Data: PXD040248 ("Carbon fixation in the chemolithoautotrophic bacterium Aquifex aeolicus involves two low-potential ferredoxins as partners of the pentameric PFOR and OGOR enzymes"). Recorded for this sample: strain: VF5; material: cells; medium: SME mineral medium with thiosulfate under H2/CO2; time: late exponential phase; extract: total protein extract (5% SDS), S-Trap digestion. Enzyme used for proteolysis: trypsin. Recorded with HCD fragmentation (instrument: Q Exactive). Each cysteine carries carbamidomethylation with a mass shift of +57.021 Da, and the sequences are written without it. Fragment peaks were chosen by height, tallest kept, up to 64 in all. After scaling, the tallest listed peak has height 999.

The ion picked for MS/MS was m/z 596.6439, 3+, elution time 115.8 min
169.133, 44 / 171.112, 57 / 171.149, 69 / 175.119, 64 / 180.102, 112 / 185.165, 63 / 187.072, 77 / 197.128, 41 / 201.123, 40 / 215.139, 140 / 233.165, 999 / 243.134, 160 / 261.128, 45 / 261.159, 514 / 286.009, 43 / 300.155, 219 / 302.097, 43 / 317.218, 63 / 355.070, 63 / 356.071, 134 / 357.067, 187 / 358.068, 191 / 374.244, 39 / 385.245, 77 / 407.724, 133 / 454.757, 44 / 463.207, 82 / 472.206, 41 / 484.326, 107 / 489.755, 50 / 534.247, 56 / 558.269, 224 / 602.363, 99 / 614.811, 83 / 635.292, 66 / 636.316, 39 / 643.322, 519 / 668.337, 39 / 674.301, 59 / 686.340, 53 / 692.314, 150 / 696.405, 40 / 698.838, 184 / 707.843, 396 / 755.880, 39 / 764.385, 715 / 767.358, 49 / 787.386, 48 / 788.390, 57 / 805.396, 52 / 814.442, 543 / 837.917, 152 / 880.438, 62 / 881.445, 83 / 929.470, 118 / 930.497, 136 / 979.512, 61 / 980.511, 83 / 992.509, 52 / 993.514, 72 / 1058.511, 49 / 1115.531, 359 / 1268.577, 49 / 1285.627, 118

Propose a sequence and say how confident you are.
LFLEGIGEDPDREGLK
Match confidence: 0.99
Runners-up: none in contention

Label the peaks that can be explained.
233.17 a2, 764.39 y14^2, 814.44 y7, 643.32 y12^2, 261.16 b2, 707.84 y13^2, 1115.53 y10, 558.27 y10^2, 300.16 int LEG, 698.84 y13-H2O^2, 243.13 int LE, 837.92 y15^2, 215.14 int LE-CO, 407.72 y7^2, 929.47 y8, 1285.63 y12, 602.36 y5, 614.81 y11^2, 187.07 int EG, 317.22 y3, 171.11 int GI, 1058.51 y9, 302.10 int GED, 374.24 b3, 668.34 int PDREGL

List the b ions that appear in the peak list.
b2 and b3.

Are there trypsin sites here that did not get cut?
Cleavage was missed after R12, for a total of 1.

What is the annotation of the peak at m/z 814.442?
The peak at m/z 814.442 is the ion y7, which here means the last 7 residues (PDREGLK), charge 1+.